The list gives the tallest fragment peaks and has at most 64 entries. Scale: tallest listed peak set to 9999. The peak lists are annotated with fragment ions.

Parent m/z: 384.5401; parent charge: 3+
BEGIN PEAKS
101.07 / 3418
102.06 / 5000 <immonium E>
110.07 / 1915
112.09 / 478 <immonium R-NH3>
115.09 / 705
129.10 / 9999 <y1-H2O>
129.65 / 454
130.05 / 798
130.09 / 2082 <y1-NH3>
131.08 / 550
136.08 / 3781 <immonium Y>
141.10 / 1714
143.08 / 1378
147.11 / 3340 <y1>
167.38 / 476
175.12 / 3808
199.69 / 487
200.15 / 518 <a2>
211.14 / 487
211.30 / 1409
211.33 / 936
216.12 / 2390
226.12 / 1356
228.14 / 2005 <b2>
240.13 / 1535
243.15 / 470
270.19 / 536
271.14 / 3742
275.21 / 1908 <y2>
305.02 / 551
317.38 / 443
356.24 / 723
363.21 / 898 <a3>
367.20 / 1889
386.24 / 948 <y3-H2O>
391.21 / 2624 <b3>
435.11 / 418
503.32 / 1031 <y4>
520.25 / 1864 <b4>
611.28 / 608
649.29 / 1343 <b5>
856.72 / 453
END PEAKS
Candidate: RAYEEVEKK (almost certain)
Modified residues: none
Elemental formula: C50H82N14O17
Error: +0.2 ppm
Share of listed intensity explained: 53%
Backbone bonds with an ion: 6 of 8
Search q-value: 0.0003
Species: Bacillus subtilis
Neutral mass: 1150.598 Da

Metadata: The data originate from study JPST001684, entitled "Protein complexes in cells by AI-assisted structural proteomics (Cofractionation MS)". This sample is of Bacillus subtilis subsp. subtilis str. 168 origin. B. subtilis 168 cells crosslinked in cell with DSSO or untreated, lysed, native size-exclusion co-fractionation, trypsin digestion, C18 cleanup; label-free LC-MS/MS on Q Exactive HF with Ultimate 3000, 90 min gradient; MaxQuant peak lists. Conditions of this sample: strain: 168. Proteins were subjected to digestion with trypsin.